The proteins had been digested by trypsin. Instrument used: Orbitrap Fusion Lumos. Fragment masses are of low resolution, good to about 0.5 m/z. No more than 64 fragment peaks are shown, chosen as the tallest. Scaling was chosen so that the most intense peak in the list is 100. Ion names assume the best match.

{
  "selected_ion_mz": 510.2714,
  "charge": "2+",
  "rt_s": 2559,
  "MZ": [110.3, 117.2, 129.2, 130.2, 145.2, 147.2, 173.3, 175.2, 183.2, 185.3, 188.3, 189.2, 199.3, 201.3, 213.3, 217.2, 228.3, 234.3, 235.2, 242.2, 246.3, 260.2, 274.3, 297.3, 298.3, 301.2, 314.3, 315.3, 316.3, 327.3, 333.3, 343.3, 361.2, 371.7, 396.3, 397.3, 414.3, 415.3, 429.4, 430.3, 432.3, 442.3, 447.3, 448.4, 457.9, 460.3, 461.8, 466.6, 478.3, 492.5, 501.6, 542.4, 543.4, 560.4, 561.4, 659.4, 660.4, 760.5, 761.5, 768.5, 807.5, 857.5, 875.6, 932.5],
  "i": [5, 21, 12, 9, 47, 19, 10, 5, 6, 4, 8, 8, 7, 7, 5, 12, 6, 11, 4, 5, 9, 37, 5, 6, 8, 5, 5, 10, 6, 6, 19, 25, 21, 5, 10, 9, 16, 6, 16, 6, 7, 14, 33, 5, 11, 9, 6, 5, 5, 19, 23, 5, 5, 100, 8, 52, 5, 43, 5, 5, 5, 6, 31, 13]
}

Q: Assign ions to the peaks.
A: 129.2 [y1-18], 147.2 [y1], 175.2 [a2], 260.2 [y2], 314.3 [y3-17], 343.3 [b4-18], 361.2 [b4], 414.3 [y4-18], 432.3 [y4], 457.9 [y9-18^2], 460.3 [b5], 501.6 [precursor-18^2], 542.4 [y5-18], 543.4 [y5-17], 560.4 [y5], 561.4 [y5 M+1], 659.4 [y6], 660.4 [y6 M+1], 760.5 [y7], 761.5 [y7 M+1], 932.5 [y9]

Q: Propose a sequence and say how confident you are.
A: SDGTVQTALK
Estimated confidence: 0.90
Not ruled out: SGDTVQTALK, probability 0.10

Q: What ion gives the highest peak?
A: m/z 560.4 is y5: the last 5 residues (QTALK), charge 1+.